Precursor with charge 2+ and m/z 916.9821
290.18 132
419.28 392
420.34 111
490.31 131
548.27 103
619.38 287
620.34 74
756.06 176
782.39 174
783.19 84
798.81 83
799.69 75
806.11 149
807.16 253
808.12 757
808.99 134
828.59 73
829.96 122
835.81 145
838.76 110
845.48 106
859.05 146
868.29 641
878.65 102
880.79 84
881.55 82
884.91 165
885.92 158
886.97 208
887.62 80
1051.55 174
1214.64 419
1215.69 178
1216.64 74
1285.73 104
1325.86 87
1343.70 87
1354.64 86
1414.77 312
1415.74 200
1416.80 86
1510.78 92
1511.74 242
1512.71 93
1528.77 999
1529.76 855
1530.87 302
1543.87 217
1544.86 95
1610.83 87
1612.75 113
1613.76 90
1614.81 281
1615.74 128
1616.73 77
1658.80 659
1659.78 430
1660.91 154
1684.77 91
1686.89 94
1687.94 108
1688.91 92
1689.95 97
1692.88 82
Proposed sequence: (+304.21)-NAEK(+304.21)YAEEDR (secure, 99%)
Calculated monoisotopic mass: 1831.9526 Da; Error: -1.6 ppm; Source protein: Stress-70 protein, mitochondrial (Hspa9, P48721); Order not fixed by the main ion series: Y5-A6
Annotated peaks: y2 at 290.18, y4 at 548.27, y6 at 782.39, y7 at 1214.64, y8 at 1343.70, y9 at 1414.77, b2 at 490.31, b4 at 1051.55, b6 at 1285.73, b8 at 1543.87, b9 at 1658.80, b9^2+ at 829.96, b1 or y3 at 419.28, b3 or y5 at 619.38, y6 isotope at 783.19, y7 isotope at 1215.69, y9 isotope at 1415.74, b8 isotope at 1544.86, b9 isotope at 1659.78

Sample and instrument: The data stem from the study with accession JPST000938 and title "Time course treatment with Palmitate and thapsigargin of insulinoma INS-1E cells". Biological source: Rattus rattus. The sample: material: INS-1E insulinoma cells; strain: INS-1E. Digestion protease: trypsin. Spectra were acquired by CID fragmentation; the instrument was LTQ Orbitrap Velos. Fragment masses are of low resolution, good to about 0.5 m/z.